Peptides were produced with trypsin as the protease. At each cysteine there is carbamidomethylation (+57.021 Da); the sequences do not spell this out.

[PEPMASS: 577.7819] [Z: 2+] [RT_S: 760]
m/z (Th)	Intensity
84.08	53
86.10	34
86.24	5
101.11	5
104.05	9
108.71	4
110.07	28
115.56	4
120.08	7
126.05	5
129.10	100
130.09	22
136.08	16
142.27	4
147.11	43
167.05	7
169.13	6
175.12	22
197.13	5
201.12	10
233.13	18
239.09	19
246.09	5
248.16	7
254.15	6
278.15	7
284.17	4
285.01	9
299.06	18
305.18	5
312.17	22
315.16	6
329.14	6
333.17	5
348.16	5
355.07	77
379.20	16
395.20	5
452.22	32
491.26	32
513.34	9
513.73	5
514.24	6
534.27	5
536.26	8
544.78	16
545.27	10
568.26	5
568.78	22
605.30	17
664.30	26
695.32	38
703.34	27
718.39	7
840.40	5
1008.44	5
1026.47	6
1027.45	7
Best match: KGEHPDWGTK [confident]
PTMs: none
Chemical formula: C51H75N15O16
Monoisotopic mass: 1153.5516 Da
Precursor error: -2.1 ppm
Intensity explained: 47%
Bonds covered: 7 of 9
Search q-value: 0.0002
Residues whose order the peaks leave open: G2-E3, P5-D6
Fragment annotation: 129.10 [y1-H2O] | 84.08 [immonium K-NH3] | 147.11 [y1] | 491.26 [y4] | 452.22 [b4] | 110.07 [immonium H] | 703.34 [y6] | 664.30 [b6] | 568.78 [p-H2O++] | 130.09 [y1-NH3] | 248.16 [y2] | 315.16 [b3] | 1026.47 [y9] | 1008.44 [b9] | 513.73 [y9++] | 101.11 [a1] | 305.18 [y3] | 840.40 [y7]